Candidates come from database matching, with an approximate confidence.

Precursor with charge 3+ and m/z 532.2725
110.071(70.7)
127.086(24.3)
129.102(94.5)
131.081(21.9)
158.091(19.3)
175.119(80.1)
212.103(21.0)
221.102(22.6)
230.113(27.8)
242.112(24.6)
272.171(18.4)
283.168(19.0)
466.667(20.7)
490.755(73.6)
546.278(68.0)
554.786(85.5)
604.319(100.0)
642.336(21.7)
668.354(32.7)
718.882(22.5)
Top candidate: GTTQVQGGTAEHRPR 99%
Modified residues: none | Formula: C64H107N25O23 | Monoisotopic mass: 1593.7972 Da | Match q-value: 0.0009 | Measured neutral mass: 1593.796 Da
Ions assigned:
110.071(70.7) imm(H)
127.086(24.3) unknown
129.102(94.5) unknown
131.081(21.9) a(2)
158.091(19.3) y(1)-NH3
175.119(80.1) y(1)
212.103(21.0) internal-TQ-H2O
221.102(22.6) unknown
230.113(27.8) internal-TQ
242.112(24.6) b(3)-H2O
272.171(18.4) y(2)
283.168(19.0) y(4)++
466.667(20.7) unknown
490.755(73.6) y(9)++
546.278(68.0) y(10)-NH3++
554.786(85.5) y(10)++
604.319(100.0) y(11)++
642.336(21.7) unknown
668.354(32.7) y(12)++
718.882(22.5) y(13)++

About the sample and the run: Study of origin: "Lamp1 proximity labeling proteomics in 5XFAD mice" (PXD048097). In terms of species, the sample is from Mus musculus. Experimental condition: treatment: proximity labeling with Lamp1 bait. Enzymatic digestion was performed using trypsin. Data were collected with HCD fragmentation on Q Exactive.